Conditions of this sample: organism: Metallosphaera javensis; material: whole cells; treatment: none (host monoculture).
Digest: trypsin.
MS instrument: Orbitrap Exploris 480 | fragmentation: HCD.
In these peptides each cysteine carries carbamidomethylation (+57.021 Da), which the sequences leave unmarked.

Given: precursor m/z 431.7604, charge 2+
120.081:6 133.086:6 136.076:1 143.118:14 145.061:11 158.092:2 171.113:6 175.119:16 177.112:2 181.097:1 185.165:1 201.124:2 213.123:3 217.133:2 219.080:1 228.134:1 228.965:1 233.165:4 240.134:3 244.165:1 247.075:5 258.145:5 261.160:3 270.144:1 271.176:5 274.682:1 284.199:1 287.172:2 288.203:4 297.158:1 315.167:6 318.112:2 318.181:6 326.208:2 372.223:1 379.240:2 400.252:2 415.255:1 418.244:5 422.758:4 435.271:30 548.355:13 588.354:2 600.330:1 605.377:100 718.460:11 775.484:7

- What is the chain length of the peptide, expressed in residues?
  The peptide is 8 residues long.

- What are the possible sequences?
  SGLGIFIR - 99%

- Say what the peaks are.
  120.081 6 immonium F
133.086 6 unknown
136.076 1 unknown
143.118 14 internal GL-28
145.061 11 b2
158.092 2 y1-17
171.113 6 internal GL
175.119 16 y1
177.112 2 unknown
181.097 1 unknown
185.165 1 unknown
201.124 2 unknown
213.123 3 unknown
217.133 2 unknown
219.080 1 unknown
228.134 1 internal GLG
228.965 1 unknown
233.165 4 internal IF-28
240.134 3 b3-18
244.165 1 unknown
247.075 5 unknown
258.145 5 b3
261.160 3 internal IF
270.144 1 unknown
271.176 5 y2-17
274.682 1 y4(2+)
284.199 1 internal LGI
287.172 2 a4
288.203 4 y2
297.158 1 b4-18
315.167 6 b4
318.112 2 unknown
318.181 6 internal GIF
326.208 2 unknown
372.223 1 unknown
379.240 2 unknown
400.252 2 unknown
415.255 1 unknown
418.244 5 y3-17
422.758 4 p-18(2+)
435.271 30 y3
548.355 13 y4
588.354 2 y5-17
600.330 1 unknown
605.377 100 y5
718.460 11 y6
775.484 7 y7

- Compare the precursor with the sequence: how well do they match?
  -1.1 ppm, based on a calculated m/z of 431.7609.